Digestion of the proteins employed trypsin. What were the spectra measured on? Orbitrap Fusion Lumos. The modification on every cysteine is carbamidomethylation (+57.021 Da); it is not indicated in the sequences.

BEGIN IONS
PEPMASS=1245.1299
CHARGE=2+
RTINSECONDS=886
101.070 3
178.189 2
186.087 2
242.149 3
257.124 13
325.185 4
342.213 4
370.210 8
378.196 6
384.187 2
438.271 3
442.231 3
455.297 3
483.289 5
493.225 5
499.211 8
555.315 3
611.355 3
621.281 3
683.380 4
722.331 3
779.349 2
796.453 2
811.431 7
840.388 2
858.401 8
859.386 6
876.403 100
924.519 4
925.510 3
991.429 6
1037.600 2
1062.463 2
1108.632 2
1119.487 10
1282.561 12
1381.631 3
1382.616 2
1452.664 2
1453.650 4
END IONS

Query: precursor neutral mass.
2488.245 Da, obtained as 2 × (m/z − 1.00728).

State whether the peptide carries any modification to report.
No modification to report.

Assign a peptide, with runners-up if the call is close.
{"AGQILQAELLAVYGADPGTQDSSGK": "99%"}

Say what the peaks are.
101.07 = a2 | 186.09 = internal-GQ | 242.15 = internal-QI | 257.12 = b3 | 342.21 = a4 | 370.21 = b4 | 378.20 = y4 | 384.19 = internal-PGTQ | 442.23 = internal-LQAE | 455.30 = a5 | 483.29 = b5 | 493.23 = y5 | 499.21 = internal-PGTQD | 611.36 = b6 | 621.28 = y6 | 722.33 = y7 | 779.35 = y8 | 811.43 = b8 | 858.40 = y9-18 | 859.39 = y9-17 | 876.40 = y9 | 924.52 = b9 | 991.43 = y10 | 1037.60 = b10 | 1062.46 = y11 | 1108.63 = b11 | 1119.49 = y12 | 1282.56 = y13 | 1381.63 = y14 | 1452.66 = y15

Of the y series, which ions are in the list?
y4, y5, y6, y7, y8, y9, y10, y11, y12, y13, y14 and y15.

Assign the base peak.
Peak m/z 876.403 -> y9: the last 9 residues (PGTQDSSGK), charge 1+.